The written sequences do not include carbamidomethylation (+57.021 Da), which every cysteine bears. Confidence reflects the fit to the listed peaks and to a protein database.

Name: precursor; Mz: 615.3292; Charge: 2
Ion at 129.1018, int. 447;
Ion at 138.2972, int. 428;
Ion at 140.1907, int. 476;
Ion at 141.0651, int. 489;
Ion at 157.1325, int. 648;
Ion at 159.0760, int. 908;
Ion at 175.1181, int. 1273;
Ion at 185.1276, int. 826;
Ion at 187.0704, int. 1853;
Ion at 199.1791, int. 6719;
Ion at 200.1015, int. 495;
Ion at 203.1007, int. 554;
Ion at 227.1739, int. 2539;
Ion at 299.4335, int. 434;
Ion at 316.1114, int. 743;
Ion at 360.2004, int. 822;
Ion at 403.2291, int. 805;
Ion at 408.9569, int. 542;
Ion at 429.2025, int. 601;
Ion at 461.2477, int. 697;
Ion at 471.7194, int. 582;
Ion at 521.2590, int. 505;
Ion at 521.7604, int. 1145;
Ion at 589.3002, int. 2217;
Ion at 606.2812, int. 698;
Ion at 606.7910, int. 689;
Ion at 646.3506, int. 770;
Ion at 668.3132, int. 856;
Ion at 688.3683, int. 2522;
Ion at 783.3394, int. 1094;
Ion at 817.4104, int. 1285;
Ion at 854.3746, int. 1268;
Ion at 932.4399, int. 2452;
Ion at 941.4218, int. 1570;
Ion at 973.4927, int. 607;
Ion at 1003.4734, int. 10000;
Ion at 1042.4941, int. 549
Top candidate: LIADEVQTGAGR [firm, 99%]
Modifications: none
Elemental formula: C51H88N16O19
Monoisotopic mass: 1228.6412 Da
Error: +2.2 ppm
Share of listed intensity explained: 70%
Bonds covered: 8 of 11
Cleavage: one end was not made by the enzyme
Stretches of unproven order: G9-G11
Interpreted peaks:
141.0651 internal TG-H2O
157.1325 internal IA-CO
159.0760 internal TG
175.1181 y1
185.1276 internal IA
187.0704 internal AD
199.1791 a2
227.1739 b2
316.1114 internal ADE
360.2004 y4
461.2477 y5
589.3002 y6
688.3683 y7
817.4104 y8
932.4399 y9
1003.4734 y10

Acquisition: Peptides were generated by digestion with trypsin. The instrument in this experiment was Orbitrap Exploris 480; ions were fragmented by HCD.